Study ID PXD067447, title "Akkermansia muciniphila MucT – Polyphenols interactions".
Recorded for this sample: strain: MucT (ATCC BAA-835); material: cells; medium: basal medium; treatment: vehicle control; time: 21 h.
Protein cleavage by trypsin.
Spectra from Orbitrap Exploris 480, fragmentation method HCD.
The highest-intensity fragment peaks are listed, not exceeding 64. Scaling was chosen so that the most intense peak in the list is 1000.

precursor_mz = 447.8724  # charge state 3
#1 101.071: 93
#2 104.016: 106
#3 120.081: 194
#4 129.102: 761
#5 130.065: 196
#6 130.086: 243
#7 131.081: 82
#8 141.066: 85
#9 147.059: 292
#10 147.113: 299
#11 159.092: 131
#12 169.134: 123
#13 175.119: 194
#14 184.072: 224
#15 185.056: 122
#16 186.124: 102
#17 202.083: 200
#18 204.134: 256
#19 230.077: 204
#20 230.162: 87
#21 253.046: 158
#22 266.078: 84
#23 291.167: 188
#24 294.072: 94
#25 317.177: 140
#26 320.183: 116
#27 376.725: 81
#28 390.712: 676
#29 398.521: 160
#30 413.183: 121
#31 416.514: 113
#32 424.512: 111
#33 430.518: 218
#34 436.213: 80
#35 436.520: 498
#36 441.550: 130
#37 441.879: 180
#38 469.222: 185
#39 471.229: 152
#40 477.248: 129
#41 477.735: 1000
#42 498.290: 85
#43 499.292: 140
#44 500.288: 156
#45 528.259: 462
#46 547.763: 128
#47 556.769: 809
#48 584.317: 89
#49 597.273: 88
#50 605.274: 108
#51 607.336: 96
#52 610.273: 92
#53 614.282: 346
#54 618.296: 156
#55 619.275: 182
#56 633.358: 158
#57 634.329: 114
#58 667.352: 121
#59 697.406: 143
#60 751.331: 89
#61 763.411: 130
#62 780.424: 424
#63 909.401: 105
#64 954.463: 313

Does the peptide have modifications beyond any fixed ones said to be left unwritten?
Yes, this peptide carries propionamide on C5.

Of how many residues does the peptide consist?
11 residues long.

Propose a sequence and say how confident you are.
NDGTC(pam)FRWSGK
Match confidence: 90%

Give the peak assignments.
y7²⁺ = 477.735, y9²⁺ = 556.769, y1-H2O = 129.102, y6²⁺ = 390.712, y8²⁺ = 528.259, y6 = 780.424, y10²⁺ = 614.282, y7 = 954.463, y1 = 147.113, y2 = 204.134, y1-NH3 = 130.086, b2 = 230.077, a2 = 202.083, F immonium = 120.081, y3 = 291.167, y7-NH3²⁺ = 469.222, y5²⁺ = 317.177, W immonium = 159.092, y4 = 477.248, y9-H2O²⁺ = 547.763, y10-H2O²⁺ = 605.274, y2-H2O = 186.124

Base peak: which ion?
m/z 477.735 represents y7²⁺, namely the last 7 residues (CFRWSGK), charge 2+.

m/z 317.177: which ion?
You are looking at y5²⁺ at m/z 317.177, which corresponds to the last 5 residues (RWSGK), charge 2+.